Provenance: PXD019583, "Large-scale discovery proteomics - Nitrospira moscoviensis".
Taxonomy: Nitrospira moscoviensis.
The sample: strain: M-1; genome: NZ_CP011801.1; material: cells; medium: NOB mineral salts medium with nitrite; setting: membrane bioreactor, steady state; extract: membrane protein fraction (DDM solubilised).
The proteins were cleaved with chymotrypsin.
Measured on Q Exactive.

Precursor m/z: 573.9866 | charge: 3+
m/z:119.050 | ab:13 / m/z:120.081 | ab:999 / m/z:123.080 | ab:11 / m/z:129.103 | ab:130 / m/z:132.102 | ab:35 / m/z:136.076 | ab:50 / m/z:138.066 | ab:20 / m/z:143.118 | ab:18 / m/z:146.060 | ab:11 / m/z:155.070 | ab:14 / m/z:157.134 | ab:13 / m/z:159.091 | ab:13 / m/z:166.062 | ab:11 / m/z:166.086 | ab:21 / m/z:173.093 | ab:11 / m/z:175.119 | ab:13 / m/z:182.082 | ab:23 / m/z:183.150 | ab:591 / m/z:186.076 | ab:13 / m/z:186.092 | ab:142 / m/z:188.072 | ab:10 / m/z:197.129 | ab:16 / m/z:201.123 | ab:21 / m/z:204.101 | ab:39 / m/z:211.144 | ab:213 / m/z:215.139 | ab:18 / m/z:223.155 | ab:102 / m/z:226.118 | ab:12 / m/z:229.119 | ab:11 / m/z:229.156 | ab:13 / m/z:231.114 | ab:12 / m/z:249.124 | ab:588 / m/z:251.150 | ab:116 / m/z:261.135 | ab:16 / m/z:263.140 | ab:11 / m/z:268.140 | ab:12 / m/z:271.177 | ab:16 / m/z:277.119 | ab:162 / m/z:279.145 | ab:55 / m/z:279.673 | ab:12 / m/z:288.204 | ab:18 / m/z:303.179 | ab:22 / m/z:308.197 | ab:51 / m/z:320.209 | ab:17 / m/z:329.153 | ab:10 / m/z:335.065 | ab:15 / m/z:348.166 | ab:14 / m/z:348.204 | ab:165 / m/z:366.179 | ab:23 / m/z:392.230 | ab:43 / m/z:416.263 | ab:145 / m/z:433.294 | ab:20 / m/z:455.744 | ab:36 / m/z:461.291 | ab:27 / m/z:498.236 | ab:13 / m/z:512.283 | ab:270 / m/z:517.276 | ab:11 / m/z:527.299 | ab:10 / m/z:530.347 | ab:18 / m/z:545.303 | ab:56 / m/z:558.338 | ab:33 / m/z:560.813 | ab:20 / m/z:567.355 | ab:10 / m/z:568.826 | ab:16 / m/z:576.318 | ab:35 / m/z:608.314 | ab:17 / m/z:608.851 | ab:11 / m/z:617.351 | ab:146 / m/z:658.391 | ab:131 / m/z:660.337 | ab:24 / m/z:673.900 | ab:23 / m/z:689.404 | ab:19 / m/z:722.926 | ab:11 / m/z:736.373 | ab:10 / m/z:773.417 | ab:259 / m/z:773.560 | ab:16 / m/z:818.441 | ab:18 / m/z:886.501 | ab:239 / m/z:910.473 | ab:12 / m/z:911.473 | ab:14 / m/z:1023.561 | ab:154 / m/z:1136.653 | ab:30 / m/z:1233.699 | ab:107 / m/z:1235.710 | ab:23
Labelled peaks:
| m/z | ion |
|---|---|
| 132.102 | y1 |
| 288.204 | y2 |
| 416.263 | y3 |
| 545.303 | y4 |
| 658.391 | y5 |
| 773.417 | y6 |
| 886.501 | y7 |
| 1023.561 | y8 |
| 512.283 | y8++ |
| 1136.653 | y9 |
| 568.826 | y9++ |
| 1233.699 | y10 |
| 617.351 | y10++ |
| 673.900 | y11++ |
| 277.119 | b2 |
| 271.177 | y2-NH3 |
| 527.299 | y4-H2O |
| 249.124 | a2 |
| 183.150 | int. PL-CO |
| 201.123 | int. ID-CO |
| 211.144 | int. PL |
| 223.155 | int. IH-CO |
| 229.119 | int. ID |
| 251.150 | int. IH |
| 308.197 | int. PLP |
| 348.204 | int. PIH |
| 366.179 | int. HID |
| 461.291 | int. LPIH |
| 558.338 | int. PLPIH |
| 576.318 | int. PIHID |
| 689.404 | int. PIHIDL |
| 120.081 | F immonium |
Candidate: FEPLPIHIDLEQRL - 99%
Molecular formula: C80H126N20O22
Monoisotopic mass: 1718.9356 Da
Precursor mass error: +1.4 ppm
Explained intensity: 81%
Measured neutral mass: 1718.938 Da